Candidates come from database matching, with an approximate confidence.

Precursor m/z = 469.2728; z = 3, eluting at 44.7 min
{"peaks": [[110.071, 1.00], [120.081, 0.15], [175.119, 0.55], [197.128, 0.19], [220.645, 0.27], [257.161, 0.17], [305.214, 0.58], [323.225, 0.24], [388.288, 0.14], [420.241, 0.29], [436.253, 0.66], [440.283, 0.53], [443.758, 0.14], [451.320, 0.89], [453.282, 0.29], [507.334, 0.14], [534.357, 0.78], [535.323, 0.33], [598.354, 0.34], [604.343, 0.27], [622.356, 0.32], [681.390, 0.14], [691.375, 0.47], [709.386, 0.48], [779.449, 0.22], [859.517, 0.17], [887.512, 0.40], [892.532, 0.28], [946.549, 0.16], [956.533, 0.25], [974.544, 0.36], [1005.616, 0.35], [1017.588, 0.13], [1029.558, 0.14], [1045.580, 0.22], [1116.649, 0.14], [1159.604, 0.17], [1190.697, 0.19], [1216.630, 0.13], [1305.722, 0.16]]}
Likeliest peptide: [+304.2071]-MVSSVM[+15.9949]K[+304.2071] - 0.99
Chemical formula: C48[13C]14H110N10[15N]4O17S2 | Error: -0.0 ppm | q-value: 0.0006 | Precursor neutral mass: 1404.797 Da | Order not shown by the fragments: none
Assigned peaks: cleaved tag at 305.214 | b1 at 436.253 | y1 at 451.320 | y2-CH4SO at 534.357 | b2 at 535.323 | y2 at 598.354 | b3-H2O at 604.343 | b3 at 622.356 | a4 at 681.390 | b4-H2O at 691.375 | b4 at 709.386

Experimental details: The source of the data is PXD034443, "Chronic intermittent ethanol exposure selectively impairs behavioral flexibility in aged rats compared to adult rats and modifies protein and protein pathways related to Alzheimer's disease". Organism: Rattus norvegicus. The sample: material: hippocampus; time: aged (70 weeks old at start); tmt mix: ethanol gavage and water gavage rats; fraction: 16. Protease: trypsin. The peptides were measured on Q Exactive HF.